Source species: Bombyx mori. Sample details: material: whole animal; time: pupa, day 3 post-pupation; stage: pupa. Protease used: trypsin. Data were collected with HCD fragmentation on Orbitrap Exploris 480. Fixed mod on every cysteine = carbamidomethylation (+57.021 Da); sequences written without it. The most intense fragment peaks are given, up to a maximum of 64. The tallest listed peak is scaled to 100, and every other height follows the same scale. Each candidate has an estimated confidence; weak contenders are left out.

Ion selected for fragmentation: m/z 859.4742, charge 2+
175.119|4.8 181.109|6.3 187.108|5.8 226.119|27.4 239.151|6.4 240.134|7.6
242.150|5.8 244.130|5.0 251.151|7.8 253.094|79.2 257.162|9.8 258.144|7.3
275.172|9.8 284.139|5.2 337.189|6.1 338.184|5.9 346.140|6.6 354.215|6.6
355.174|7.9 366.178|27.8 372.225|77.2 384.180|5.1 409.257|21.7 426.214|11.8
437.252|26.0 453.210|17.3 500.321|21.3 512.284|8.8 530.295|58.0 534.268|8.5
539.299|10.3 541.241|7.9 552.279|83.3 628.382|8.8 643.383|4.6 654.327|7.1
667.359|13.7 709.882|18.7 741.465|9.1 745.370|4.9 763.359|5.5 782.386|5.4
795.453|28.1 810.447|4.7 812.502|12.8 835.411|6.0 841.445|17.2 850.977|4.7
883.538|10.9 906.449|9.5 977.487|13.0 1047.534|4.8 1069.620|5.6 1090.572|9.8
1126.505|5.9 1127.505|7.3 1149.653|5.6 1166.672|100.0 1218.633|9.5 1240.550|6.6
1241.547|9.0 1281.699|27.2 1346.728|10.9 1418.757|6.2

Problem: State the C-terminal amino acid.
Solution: It is lysine (K).

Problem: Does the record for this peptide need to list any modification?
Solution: No modification to report.

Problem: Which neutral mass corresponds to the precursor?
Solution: In daltons, 1716.934, from (m/z − 1.00728) × 2.

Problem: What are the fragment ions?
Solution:
y2 +QK 275.172
y3 +P 372.225
y4 +K 500.321
y5 +Q 628.382
y6 +L 741.465
y7 +A 812.502
y8 +A 883.538
y9 +W 1069.620
y10 +P 1166.672
y11 +D 1281.699
y12 +H 1418.757
y12 2+ 709.882
b2 +VS 187.108
b4 +IH 437.252
b5 +D 552.279
b7 +PW 835.411
b8 +A 906.449
b9 +A 977.487
b10 +L 1090.572
b11 +Q 1218.633
b12 +K 1346.728
y2-H2O 257.162
y2-NH3 258.144
y3-H2O 354.215
y10-NH3 1149.653
b5-H2O 534.268
a4 409.257
int. PQ 226.119
int. LQ 242.150
int. IH 251.151
int. HD 253.094
int. PW 284.139
int. SIH 338.184
int. IHD 366.178
int. PWAA 426.214
int. SIHD 453.210
int. PWAAL 539.299
int. PWAALQ 667.359

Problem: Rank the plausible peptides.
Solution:
1) VSIHDPWAALQKPQK (very strong, 99%)

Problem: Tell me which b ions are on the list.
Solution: b2, b4, b5, b7, b8, b9, b10, b11 and b12.

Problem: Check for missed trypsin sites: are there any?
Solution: It has none.

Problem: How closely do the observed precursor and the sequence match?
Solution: Theoretical m/z = 859.4728, thus error = +1.6 ppm.